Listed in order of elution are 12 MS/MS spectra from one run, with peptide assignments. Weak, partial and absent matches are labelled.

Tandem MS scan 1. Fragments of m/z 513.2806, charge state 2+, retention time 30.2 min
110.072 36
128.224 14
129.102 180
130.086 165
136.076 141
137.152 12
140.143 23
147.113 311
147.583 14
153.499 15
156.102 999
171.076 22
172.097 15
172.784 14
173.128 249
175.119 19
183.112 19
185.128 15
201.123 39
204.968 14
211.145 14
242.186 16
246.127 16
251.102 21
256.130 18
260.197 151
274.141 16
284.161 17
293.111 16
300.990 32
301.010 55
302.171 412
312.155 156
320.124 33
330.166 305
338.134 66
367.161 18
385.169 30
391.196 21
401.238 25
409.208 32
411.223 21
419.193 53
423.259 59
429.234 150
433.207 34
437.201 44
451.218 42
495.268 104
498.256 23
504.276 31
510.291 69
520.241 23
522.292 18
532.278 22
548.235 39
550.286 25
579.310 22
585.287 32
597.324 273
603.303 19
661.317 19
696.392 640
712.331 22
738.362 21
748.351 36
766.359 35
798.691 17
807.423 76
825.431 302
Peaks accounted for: y(1) at 147.113 | y(2) at 260.197 | y(3) at 423.259 | y(4) at 510.291 | y(5) at 597.324 | y(6) at 696.392 | y(7) at 825.431 | b(2) at 330.166 | b(3) at 429.234 | b(5) at 603.303 | b(6) at 766.359 | y(1)-H2O at 129.102 | y(1)-NH3 at 130.086 | y(2)-H2O at 242.186 | y(5)-H2O at 579.310 | y(7)-H2O at 807.423 | b(2)-H2O at 312.155 | b(3)-H2O at 411.223 | b(4)-H2O at 498.256 | b(5)-H2O at 585.287 | b(6)-H2O at 748.351 | a(1) at 173.128 | a(2) at 302.171 | a(3) at 401.238 | a(6) at 738.362 | p-H2O^2 at 504.276 | SY internal at 251.102 | VSS-H2O internal at 256.130 | VSS internal at 274.141 | SSY-H2O internal at 320.124 | SSY internal at 338.134 | VSSY internal at 437.201 | SSYI internal at 451.218 | Imm-Y at 136.076
Leading candidate: K[+72.0211]EVSSYIK (high, 90%)

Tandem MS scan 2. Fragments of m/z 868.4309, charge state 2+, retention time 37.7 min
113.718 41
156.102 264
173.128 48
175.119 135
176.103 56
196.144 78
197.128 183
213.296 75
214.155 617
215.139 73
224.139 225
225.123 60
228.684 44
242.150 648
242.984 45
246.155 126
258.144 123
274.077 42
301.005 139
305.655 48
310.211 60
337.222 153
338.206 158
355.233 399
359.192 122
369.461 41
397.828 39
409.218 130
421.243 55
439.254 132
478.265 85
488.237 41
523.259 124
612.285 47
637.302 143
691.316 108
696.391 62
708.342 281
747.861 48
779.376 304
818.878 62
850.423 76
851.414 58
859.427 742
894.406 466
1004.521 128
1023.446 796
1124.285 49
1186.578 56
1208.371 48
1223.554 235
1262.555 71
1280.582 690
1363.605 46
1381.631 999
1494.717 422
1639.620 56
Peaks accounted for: y(1) at 175.119 | y(2) at 246.155 | y(3) at 409.218 | y(4) at 523.259 | y(5) at 637.302 | y(6) at 708.342 | y(7) at 779.376 | y(8) at 894.406 | y(9) at 1023.446 | y(10) at 1223.554 | y(10)^2 at 612.285 | y(11) at 1280.582 | y(12) at 1381.631 | y(12)^2 at 691.316 | y(13) at 1494.717 | y(13)^2 at 747.861 | b(2) at 242.150 | b(3) at 355.233 | b(2)-H2O at 224.139 | b(2)-NH3 at 225.123 | b(3)-H2O at 337.222 | b(3)-NH3 at 338.206 | b(4)-NH3 at 439.254 | b(6)-NH3 at 696.391 | a(2) at 214.155 | p-H2O^2 at 859.427 | IT-H2O internal at 197.128 | IT internal at 215.139 | GK[+72.0211] internal at 258.144 | TGK[+72.0211] internal at 359.192 | TGK[+72.0211]E internal at 488.237
Leading candidate: QLITGK[+72.0211]EDAANNYAR (high, 90%)

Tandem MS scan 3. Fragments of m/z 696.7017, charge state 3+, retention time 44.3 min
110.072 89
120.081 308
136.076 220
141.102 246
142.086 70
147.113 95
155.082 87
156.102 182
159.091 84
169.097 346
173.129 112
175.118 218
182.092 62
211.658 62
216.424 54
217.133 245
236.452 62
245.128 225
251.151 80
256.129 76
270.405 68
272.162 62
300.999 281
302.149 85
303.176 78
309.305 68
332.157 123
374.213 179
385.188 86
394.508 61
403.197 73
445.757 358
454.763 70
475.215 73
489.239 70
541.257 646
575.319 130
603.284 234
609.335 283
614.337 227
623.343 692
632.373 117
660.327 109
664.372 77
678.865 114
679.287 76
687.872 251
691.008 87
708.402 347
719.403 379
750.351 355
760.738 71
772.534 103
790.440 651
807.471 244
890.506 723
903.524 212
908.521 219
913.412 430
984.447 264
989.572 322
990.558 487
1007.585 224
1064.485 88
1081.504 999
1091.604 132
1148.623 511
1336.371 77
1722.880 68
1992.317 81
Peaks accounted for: y(1) at 175.118 | y(2) at 303.176 | y(3) at 374.213 | y(4) at 489.239 | y(5) at 603.284 | y(5)^2 at 302.149 | y(6) at 750.351 | y(7) at 913.412 | y(8) at 984.447 | y(9) at 1081.504 | y(9)^2 at 541.257 | b(5) at 609.335 | b(6) at 708.402 | b(7) at 807.471 | b(8) at 908.521 | b(8)^2 at 454.763 | b(9) at 1007.585 | y(9)-NH3 at 1064.485 | b(2)-NH3^2 at 142.086 | b(7)-NH3 at 790.440 | b(8)-H2O at 890.506 | b(8)-H2O^2 at 445.757 | b(9)-H2O at 989.572 | b(9)-NH3 at 990.558 | a(1) at 173.129 | PA-CO internal at 141.102 | PA internal at 169.097 | PAY internal at 332.157 | Imm-H at 110.072 | Imm-F at 120.081 | Imm-Y at 136.076
Leading candidate: K[+72.0211]VTHAVVTVPAYFNDAQR (high, 90%)

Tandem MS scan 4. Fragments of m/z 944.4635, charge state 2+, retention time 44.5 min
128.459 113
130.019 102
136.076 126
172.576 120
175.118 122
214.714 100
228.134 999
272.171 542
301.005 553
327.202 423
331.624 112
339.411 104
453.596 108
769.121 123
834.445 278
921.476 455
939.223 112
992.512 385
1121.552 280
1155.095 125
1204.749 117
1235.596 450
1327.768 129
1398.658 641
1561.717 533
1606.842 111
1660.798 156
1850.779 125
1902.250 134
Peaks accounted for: y(1) at 175.118 | y(2) at 272.171 | y(7) at 834.445 | y(8) at 921.476 | y(9) at 992.512 | y(10) at 1121.552 | y(11) at 1235.596 | y(12) at 1398.658 | y(13) at 1561.717 | y(14) at 1660.798 | b(2) at 228.134 | b(3) at 327.202 | Imm-Y at 136.076
Leading candidate: INVYYNEASGGK[+58.0055]YVPR (moderate, 70%)

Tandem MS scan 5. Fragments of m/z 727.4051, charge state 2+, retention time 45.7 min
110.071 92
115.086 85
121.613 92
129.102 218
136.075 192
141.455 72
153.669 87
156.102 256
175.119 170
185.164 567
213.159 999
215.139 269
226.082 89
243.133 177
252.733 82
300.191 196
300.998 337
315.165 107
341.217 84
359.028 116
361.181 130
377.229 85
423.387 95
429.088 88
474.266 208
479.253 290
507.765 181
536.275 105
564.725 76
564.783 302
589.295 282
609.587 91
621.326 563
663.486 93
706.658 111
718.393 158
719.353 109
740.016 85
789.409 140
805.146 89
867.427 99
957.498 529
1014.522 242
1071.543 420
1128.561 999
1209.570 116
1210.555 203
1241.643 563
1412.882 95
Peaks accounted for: y(1) at 175.119 | y(3) at 361.181 | y(4) at 474.266 | y(5) at 589.295 | y(6) at 789.409 | y(8) at 957.498 | y(8)^2 at 479.253 | y(9) at 1014.522 | y(9)^2 at 507.765 | y(10) at 1071.543 | y(10)^2 at 536.275 | y(11) at 1128.561 | y(11)^2 at 564.783 | y(12) at 1241.643 | y(12)^2 at 621.326 | b(2) at 213.159 | a(2) at 185.164 | p-H2O^2 at 718.393 | LLGG internal at 341.217
Leading candidate: VLLGGGPAK[+72.0211]DLGER (high, 85%)

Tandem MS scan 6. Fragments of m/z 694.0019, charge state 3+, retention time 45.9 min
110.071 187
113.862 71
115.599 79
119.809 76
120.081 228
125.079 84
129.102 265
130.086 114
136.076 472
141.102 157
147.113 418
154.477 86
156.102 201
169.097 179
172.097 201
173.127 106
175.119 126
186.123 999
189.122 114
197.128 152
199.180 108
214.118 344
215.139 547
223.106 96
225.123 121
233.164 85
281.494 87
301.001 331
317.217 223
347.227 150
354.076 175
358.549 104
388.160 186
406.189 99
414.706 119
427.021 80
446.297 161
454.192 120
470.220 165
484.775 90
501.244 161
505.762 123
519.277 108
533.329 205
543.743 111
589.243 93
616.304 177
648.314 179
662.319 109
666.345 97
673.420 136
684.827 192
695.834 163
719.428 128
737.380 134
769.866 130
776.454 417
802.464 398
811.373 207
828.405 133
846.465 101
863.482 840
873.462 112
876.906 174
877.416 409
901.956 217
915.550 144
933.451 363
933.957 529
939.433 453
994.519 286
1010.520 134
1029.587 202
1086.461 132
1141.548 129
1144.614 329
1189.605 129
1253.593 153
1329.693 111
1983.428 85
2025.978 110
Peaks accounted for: y(1) at 147.113 | y(3) at 317.217 | b(3) at 388.160 | b(4) at 501.244 | b(5) at 648.314 | b(6) at 811.373 | b(6)^2 at 406.189 | b(7) at 939.433 | b(7)^2 at 470.220 | b(8) at 1086.461 | b(8)^2 at 543.743 | y(1)-H2O at 129.102 | y(1)-NH3 at 130.086 | a(2) at 223.106 | Imm-H at 110.071 | Imm-F at 120.081 | Imm-Y at 136.076
Leading candidate: SYHIFYQM[+15.9949]MSGSVK[+86.0368]GLK isolated at M+2 (high, 85%)

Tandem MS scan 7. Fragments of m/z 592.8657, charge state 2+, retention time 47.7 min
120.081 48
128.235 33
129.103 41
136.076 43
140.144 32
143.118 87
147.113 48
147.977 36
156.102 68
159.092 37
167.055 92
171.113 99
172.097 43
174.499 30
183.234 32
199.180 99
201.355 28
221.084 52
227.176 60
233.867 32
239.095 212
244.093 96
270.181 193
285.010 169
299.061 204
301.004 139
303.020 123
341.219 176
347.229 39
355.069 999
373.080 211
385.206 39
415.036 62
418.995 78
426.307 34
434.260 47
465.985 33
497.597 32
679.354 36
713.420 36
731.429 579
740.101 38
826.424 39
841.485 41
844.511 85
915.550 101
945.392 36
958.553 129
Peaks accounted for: y(1) at 147.113 | y(3) at 347.229 | y(4) at 434.260 | y(6) at 731.429 | y(7) at 844.511 | y(8) at 915.550 | b(2) at 171.113 | b(3) at 270.181 | b(4) at 341.219 | y(1)-H2O at 129.103 | y(6)-H2O at 713.420 | a(2) at 143.118 | PK[+72.0211]S internal at 385.206
Leading candidate: GIVAIPK[+72.0211]SLSK (high, 90%)

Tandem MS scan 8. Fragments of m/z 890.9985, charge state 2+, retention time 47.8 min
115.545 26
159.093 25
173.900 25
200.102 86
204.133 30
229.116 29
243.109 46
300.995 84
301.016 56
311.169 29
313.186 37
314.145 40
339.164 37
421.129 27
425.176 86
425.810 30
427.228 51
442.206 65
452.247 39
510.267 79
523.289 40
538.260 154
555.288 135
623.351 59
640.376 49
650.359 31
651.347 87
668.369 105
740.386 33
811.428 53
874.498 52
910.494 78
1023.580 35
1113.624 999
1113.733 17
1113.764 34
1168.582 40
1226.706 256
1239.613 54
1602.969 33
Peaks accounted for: y(2) at 204.133 | y(9) at 874.498 | y(12) at 1113.624 | y(13) at 1226.706 | b(3) at 200.102 | b(5) at 442.206 | b(6) at 555.288 | b(7) at 668.369 | b(5)-NH3 at 425.176 | b(6)-NH3 at 538.260 | b(7)-H2O at 650.359 | b(7)-NH3 at 651.347 | a(7) at 640.376 | QN internal at 243.109 | AQN internal at 314.145 | AQNI internal at 427.228
Leading candidate: GAAQNIIPAATGAAK[+72.0211]AVGK (very low, 30%) or GAAQNIIPAATGAAKAVGK[+72.0211] (very low, 10%)
Localization is not certain.

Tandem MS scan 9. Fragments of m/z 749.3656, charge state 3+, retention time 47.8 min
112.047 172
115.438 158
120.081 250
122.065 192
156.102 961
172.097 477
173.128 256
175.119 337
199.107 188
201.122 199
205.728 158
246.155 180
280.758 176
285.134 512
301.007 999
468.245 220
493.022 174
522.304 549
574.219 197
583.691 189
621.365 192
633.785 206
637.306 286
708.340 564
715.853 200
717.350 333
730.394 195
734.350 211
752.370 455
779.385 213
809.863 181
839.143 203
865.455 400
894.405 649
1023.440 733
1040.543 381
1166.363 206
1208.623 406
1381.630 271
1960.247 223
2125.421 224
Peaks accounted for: y(1) at 175.119 | y(2) at 246.155 | y(5) at 637.306 | y(6) at 708.340 | y(7) at 779.385 | y(8) at 894.405 | y(9) at 1023.440 | y(12) at 1381.630 | b(2) at 285.134 | b(6) at 752.370 | b(7) at 865.455 | b(12)^2 at 734.350 | PEQL internal at 468.245 | Imm-F at 120.081
Leading candidate: FHPEQLITGK[+72.0211]EDAANNYAR (high, 90%)

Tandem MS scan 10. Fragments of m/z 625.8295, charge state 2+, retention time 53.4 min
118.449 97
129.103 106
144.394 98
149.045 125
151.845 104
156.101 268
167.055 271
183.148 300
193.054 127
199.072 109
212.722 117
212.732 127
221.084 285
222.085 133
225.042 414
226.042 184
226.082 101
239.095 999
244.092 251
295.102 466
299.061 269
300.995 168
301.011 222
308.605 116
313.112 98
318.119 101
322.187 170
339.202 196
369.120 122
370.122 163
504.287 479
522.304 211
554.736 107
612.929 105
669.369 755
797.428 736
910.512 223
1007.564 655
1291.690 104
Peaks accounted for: y(2) at 322.187 | y(3) at 522.304 | y(4) at 669.369 | y(5) at 797.428 | y(6) at 910.512 | y(7) at 1007.564 | y(7)^2 at 504.287 | b(2) at 244.092 | b(2)-H2O at 226.082 | PLQ internal at 339.202
Leading candidate: ENPLQFK[+72.0211]FR (high, 90%)

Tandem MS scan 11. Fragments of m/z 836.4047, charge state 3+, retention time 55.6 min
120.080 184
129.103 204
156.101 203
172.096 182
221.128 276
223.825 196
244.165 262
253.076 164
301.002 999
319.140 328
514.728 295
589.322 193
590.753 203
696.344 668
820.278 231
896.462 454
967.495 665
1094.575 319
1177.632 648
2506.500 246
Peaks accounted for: y(5) at 696.344 | y(7) at 896.462 | y(8) at 967.495 | y(10) at 1177.632 | y(10)^2 at 589.322
Leading candidate: MHQQGK[+86.0368]ETSTN[+0.9840]PIASIYAWTR isolated at M+1 (very low, 30%) or MHQQ[+0.9840]GK[+86.0368]ETSTNPIASIYAWTR isolated at M+1 (very low, 5%)

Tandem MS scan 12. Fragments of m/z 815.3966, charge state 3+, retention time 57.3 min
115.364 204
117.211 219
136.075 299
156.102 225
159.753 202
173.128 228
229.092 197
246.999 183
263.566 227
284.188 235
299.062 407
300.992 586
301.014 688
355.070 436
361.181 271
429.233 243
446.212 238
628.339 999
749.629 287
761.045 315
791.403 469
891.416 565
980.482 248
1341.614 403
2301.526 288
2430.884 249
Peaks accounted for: y(3) at 361.181 | y(6) at 628.339 | y(7) at 791.403 | Imm-Y at 136.075
Leading candidate: K[+86.0368]DLYAN[+0.9840]NVLSGGTTMYPGIADR isolated at M+1 (very low, 20%) or K[+86.0368]DLYANN[+0.9840]VLSGGTTMYPGIADR isolated at M+1 (very low, 20%)

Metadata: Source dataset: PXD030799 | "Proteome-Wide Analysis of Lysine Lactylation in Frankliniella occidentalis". The sample was prepared from Frankliniella sp. BIOUG14947-G11. Whole thrips ground in liquid nitrogen, urea lysis, TCA precipitation, trypsin digestion, anti-L-lactyllysine antibody immunoaffinity enrichment; nanoLC reversed-phase C18, 60 min gradient, Orbitrap data-dependent MS/MS (HCD). Conditions of this sample: material: whole insect; extract: anti-lactyllysine immunoaffinity enrichment. Peptides were produced with trypsin as the protease. Which instrument and fragmentation? Q Exactive HF and HCD.